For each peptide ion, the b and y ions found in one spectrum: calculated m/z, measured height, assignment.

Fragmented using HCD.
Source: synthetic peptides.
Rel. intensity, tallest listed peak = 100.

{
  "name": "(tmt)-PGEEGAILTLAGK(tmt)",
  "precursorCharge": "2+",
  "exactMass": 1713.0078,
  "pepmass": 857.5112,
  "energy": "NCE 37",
  "mz": [327.2230, 376.2757, 384.2444, 433.2972, 504.3343, 513.2870, 617.4184, 642.3297, 699.3511, 718.4661, 770.3882, 831.5501, 883.4723, 944.6342, 996.5563, 1015.6713, 1072.6927, 1097.6040, 1201.7354, 1210.6881, 1281.7252, 1330.7780, 1338.7467],
  "intensity": [3, 74, 21, 99, 74, 53, 46, 55, 35, 63, 100, 59, 82, 25, 60, 9, 27, 44, 17, 22, 25, 10, 11],
  "annotation": ["b1", "y1", "b2", "y2", "y3", "b3", "y4", "b4", "b5", "y5", "b6", "y6", "b7", "y7", "b8", "y8", "y9", "b9", "y10", "b10", "b11", "y11", "b12"]
}

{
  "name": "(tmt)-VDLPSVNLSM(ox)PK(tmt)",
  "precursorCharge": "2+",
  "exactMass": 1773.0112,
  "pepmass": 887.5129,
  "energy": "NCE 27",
  "mz": [329.2386, 376.2757, 444.2656, 473.3285, 557.3496, 609.3417, 620.3639, 654.4024, 707.3959, 741.4344, 820.4800, 840.5028, 934.5229, 954.5458, 1033.5913, 1067.6299, 1120.6234, 1154.6619, 1217.6761, 1301.6973, 1330.7601, 1445.7871],
  "intensity": [27, 2, 100, 77, 84, 6, 7, 4, 12, 6, 7, 15, 11, 7, 2, 9, 2, 11, 34, 13, 19, 7],
  "annotation": ["b1", "y1", "b2", "y2", "b3", "y9 2+", "y3", "b4", "y4", "b5", "y5", "b6", "y6", "b7", "y7", "b8", "y8", "b9", "y9", "b10", "y10", "y11"]
}

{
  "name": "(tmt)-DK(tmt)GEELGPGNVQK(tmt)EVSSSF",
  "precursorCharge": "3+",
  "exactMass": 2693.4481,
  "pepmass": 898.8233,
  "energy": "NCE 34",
  "mz": [166.0863, 253.1183, 340.1503, 345.1971, 351.7312, 380.2419, 427.1823, 444.7632, 509.2845, 565.8265, 594.3373, 642.8636, 671.3744, 702.4550, 705.8749, 728.3958, 754.4013, 759.4765, 777.9301, 841.9594, 888.5191, 1012.5513, 1017.5617, 1020.5883, 1085.1096, 1130.6458, 1134.6438, 1140.6099, 1187.6672, 1239.6782, 1284.7200, 1353.7212, 1410.7427, 1455.7844, 1507.7954, 1564.8169],
  "intensity": [13, 18, 2, 29, 5, 5, 1, 38, 100, 37, 52, 7, 18, 4, 6, 37, 3, 3, 8, 4, 11, 10, 20, 3, 3, 12, 1, 8, 14, 3, 1, 2, 2, 3, 3, 3],
  "annotation": ["y1", "y2", "y3", "b1", "b2 2+", "b3 2+", "y4", "b4 2+", "b5 2+", "b6 2+", "b7 2+", "b8 2+", "b9 2+", "b2", "y11 2+", "b10 2+", "y12 2+", "b3", "b11 2+", "b12 2+", "b4", "y7", "b5", "b13 2+", "b14 2+", "b6", "b15 2+", "y8", "b7", "y9", "b8", "y10", "y11", "b10", "y12", "y13"]
}

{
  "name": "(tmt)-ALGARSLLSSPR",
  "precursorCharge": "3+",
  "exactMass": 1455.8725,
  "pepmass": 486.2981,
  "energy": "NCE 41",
  "mz": [175.1190, 272.1717, 301.2073, 349.7292, 359.2037, 393.2452, 414.2914, 446.2358, 449.7872, 458.2722, 471.3128, 493.7907, 506.3293, 522.3015, 542.3500, 549.8453, 559.3198, 578.8435, 593.3613, 641.8876, 672.4039, 759.4359, 1098.6832],
  "intensity": [82, 35, 44, 41, 24, 18, 38, 100, 27, 5, 73, 4, 26, 15, 47, 40, 79, 29, 31, 22, 38, 73, 4],
  "annotation": ["y1", "y2", "b1", "b5 2+", "y3", "b6 2+", "b2", "y4", "b7 2+", "y8 2+", "b3", "y9 2+", "b8 2+", "y10 2+", "b4", "b9 2+", "y5", "y11 2+", "b10 2+", "b11 2+", "y6", "y7", "b9"]
}

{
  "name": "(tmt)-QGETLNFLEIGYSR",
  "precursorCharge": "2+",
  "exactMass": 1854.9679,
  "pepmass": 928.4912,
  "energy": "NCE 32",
  "mz": [175.1190, 262.1510, 358.2288, 415.2502, 425.2143, 482.2358, 544.2928, 595.3198, 645.3405, 724.3624, 758.4246, 837.4465, 872.4675, 984.5149, 1019.5359, 1098.5579, 1132.6200, 1211.6418, 1261.6626, 1312.6896, 1374.7467, 1431.7681, 1441.7322, 1498.7537, 1681.8635],
  "intensity": [48, 11, 100, 19, 6, 39, 73, 89, 39, 20, 35, 19, 59, 21, 47, 28, 30, 19, 62, 37, 20, 10, 8, 57, 12],
  "annotation": ["y1", "y2", "b1", "b2", "y3", "y4", "b3", "y5", "b4", "y6", "b5", "y7", "b6", "y8", "b7", "y9", "b8", "y10", "b9", "y11", "b10", "b11", "y12", "y13", "b13"]
}

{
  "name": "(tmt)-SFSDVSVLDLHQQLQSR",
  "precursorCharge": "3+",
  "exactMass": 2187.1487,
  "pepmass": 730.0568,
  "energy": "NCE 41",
  "mz": [175.1190, 252.1505, 262.1510, 317.2022, 390.2096, 448.7385, 464.2707, 503.2936, 505.2805, 551.3027, 631.3522, 666.3297, 715.3799, 759.4108, 765.3980, 779.4092, 852.4301, 896.4697, 951.4985, 1009.5538, 1064.5825, 1124.5807, 1179.6095, 1237.6648, 1292.6936, 1423.7653],
  "intensity": [16, 1, 9, 13, 10, 13, 11, 14, 1, 10, 24, 100, 2, 40, 26, 1, 39, 19, 10, 10, 3, 9, 15, 5, 2, 2],
  "annotation": ["y1", "y4 2+", "y2", "b1", "y3", "y7 2+", "b2", "y4", "y8 2+", "b3", "y5", "b4", "b11 2+", "y6", "b5", "b12 2+", "b6", "y7", "b7", "y8", "b8", "y9", "b9", "y10", "b10", "y12"]
}

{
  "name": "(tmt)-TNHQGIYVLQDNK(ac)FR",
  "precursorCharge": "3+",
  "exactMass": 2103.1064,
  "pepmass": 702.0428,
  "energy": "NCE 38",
  "mz": [175.1190, 291.6635, 322.1874, 331.2179, 355.6928, 384.2035, 440.7455, 445.2608, 492.2929, 522.2772, 571.8114, 582.3197, 606.3358, 710.3783, 721.3628, 767.3998, 849.4213, 880.4838, 962.5054, 1043.5471, 1061.5739, 1224.6372, 1394.7427],
  "intensity": [10, 10, 4, 3, 37, 100, 33, 21, 2, 13, 2, 26, 20, 4, 10, 7, 15, 4, 17, 1, 9, 8, 2],
  "annotation": ["y1", "b3 2+", "y2", "b1", "b4 2+", "b5 2+", "b6 2+", "b2", "y3", "b7 2+", "b8 2+", "b3", "y4", "b4", "y5", "b5", "y6", "b6", "y7", "b7", "y8", "y9", "y11"]
}

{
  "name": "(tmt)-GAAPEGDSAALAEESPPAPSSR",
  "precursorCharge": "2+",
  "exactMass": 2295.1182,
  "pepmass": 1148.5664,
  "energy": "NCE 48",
  "mz": [175.1190, 262.1510, 287.1917, 358.2288, 429.2659, 446.2358, 517.2729, 614.3256, 655.3613, 711.3784, 712.3827, 798.4105, 827.4097, 914.4417, 927.4531, 985.4788, 1056.4956, 1240.6168, 1469.7230],
  "intensity": [24, 7, 74, 100, 52, 21, 3, 9, 9, 26, 8, 13, 15, 6, 4, 9, 12, 4, 4],
  "annotation": ["y1", "y2", "b1", "b2", "b3", "y4", "y5", "y6", "b5", "y7", "b6", "y8", "b7", "b8", "y9", "b9", "y10", "y12", "y15"]
}

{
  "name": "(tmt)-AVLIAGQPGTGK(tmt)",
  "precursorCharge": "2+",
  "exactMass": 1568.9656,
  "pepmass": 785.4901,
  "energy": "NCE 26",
  "mz": [301.2073, 376.2757, 400.2757, 433.2972, 513.3598, 534.3448, 591.3663, 626.4438, 688.4191, 697.4810, 754.5024, 816.4777, 873.4991, 882.5610, 944.5363, 1036.6353, 1057.6204, 1137.6830, 1170.7043, 1194.7043, 1269.7728],
  "intensity": [15, 4, 30, 9, 40, 4, 4, 46, 100, 35, 15, 6, 40, 57, 48, 2, 23, 2, 18, 1, 8],
  "annotation": ["b1", "y1", "b2", "y2", "b3", "y3", "y4", "b4", "y5", "b5", "b6", "y6", "y7", "b7", "y8", "b9", "y9", "b10", "y10", "b11", "y11"]
}

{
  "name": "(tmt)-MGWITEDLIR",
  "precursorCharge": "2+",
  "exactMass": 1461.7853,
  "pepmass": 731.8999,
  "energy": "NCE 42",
  "mz": [175.1190, 288.2030, 361.2107, 401.2871, 418.2321, 516.3140, 604.3115, 717.3955, 746.4043, 818.4432, 859.4883, 947.4858, 1045.5676, 1062.5127, 1102.5891, 1175.5968],
  "intensity": [100, 12, 29, 100, 33, 22, 54, 29, 8, 10, 7, 6, 4, 41, 14, 4],
  "annotation": ["y1", "y2", "b1", "y3", "b2", "y4", "b3", "b4", "y6", "b5", "y7", "b6", "y8", "b7", "y9", "b8"]
}

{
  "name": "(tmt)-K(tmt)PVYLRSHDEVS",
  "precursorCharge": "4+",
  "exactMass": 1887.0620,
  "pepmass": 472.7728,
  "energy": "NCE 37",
  "mz": [106.0499, 205.1183, 294.2177, 392.2783, 405.9374, 434.9481, 473.8099, 480.6344, 518.9767, 530.3520, 561.9910, 587.4281, 777.9615],
  "intensity": [12, 3, 21, 6, 4, 3, 4, 26, 100, 2, 30, 2, 2],
  "annotation": ["y1", "y2", "b1 2+", "b3 2+", "b6 3+", "b7 3+", "b4 2+", "b8 3+", "b9 3+", "b5 2+", "b10 3+", "b1", "b9 2+"]
}

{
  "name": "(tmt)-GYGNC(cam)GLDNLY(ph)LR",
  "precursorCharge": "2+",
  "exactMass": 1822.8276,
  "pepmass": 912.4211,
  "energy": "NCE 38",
  "mz": [175.1190, 287.1917, 288.2030, 450.2550, 507.2765, 531.2327, 621.3194, 644.3167, 758.3597, 781.3500, 838.3715, 873.3866, 951.4556, 986.4707, 1043.4922, 1066.4825, 1180.5254, 1203.5228, 1293.6095, 1317.5657, 1374.5872, 1536.6392, 1537.6505, 1649.7233],
  "intensity": [75, 45, 16, 31, 18, 16, 32, 12, 100, 19, 40, 15, 20, 6, 14, 62, 29, 6, 13, 3, 9, 4, 7, 10],
  "annotation": ["y1", "b1", "y2", "b2", "b3", "y3", "b4", "y4", "y5", "b5", "b6", "y6", "b7", "y7", "y8", "b8", "b9", "y9", "b10", "y10", "y11", "b11", "y12", "b12"]
}

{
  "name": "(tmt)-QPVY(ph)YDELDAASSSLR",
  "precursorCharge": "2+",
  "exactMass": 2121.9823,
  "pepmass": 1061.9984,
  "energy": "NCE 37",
  "mz": [175.1190, 288.2030, 358.2288, 375.2350, 455.2816, 462.2671, 549.2991, 554.3500, 620.3362, 691.3734, 797.3796, 806.4003, 919.4843, 960.4429, 1048.5270, 1075.4698, 1163.5538, 1204.5125, 1326.6172, 1432.6235, 1569.6469, 1765.7681],
  "intensity": [21, 9, 100, 3, 5, 8, 7, 11, 8, 58, 8, 9, 11, 3, 23, 8, 7, 5, 7, 5, 4, 11],
  "annotation": ["y1", "y2", "b1", "y3", "b2", "y4", "y5", "b3", "y6", "y7", "b4", "y8", "y9", "b5", "y10", "b6", "y11", "b7", "y12", "b9", "y13", "y15"]
}